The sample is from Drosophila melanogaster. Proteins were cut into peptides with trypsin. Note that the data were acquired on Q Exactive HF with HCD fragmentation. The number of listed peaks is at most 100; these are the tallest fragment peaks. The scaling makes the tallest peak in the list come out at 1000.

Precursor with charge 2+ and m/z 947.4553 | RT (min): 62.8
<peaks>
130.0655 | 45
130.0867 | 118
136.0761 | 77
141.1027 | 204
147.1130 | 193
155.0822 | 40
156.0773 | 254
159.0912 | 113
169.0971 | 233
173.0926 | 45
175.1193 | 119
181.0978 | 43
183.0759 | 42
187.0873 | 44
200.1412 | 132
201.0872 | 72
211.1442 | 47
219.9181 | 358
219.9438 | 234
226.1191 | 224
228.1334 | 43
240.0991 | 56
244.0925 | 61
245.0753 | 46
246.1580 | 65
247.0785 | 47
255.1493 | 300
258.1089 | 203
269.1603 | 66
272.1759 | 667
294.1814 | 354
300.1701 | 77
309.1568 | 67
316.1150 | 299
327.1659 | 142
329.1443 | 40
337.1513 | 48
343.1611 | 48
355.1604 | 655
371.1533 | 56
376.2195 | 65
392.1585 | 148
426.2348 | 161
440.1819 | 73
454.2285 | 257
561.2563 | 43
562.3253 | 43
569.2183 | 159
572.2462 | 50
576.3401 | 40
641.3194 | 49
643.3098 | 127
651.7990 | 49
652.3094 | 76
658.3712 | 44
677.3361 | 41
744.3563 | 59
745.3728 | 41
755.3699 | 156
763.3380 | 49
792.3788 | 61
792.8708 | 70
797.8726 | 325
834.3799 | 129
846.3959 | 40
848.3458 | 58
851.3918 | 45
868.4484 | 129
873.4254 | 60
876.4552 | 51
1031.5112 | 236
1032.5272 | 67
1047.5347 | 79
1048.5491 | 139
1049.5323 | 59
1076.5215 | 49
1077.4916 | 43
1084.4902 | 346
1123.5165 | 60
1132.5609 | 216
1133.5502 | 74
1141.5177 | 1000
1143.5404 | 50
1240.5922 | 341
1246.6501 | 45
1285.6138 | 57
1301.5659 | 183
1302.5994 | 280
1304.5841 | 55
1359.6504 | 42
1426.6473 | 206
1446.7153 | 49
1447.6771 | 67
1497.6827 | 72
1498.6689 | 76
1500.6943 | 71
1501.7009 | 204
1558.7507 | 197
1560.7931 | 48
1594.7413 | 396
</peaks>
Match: WIPAGEVGPNETSFDFK (prob. 99%)
Calculated mass: 1892.8945 Da
Precursor mass error: +0.8 ppm
Explained intensity: 44%
Bond coverage: 10 of 16
Residues whose order the peaks leave open: W1-I2, G5-E6, P9-E11, S13-D15
Identified fragments: y1 at 147.11 | y2 at 294.18 | y5 at 643.31 | y6 at 744.36 | y9 at 1084.49 | y10 at 1141.52 | y11 at 1240.59 | y13 at 1426.65 | y14 at 1497.68 | y15 at 1594.74 | y15^2 at 797.87 | b2 at 300.17 | y1-NH3 at 130.09 | y10-H2O at 1123.52 | a2 at 272.18 | int(PAG) at 226.12 | int(AGE-H2O) at 240.10 | int(AGE) at 258.11 | int(GEVG) at 343.16 | int(PAGE) at 355.16 | int(PAGEV) at 454.23 | imm(W) at 159.09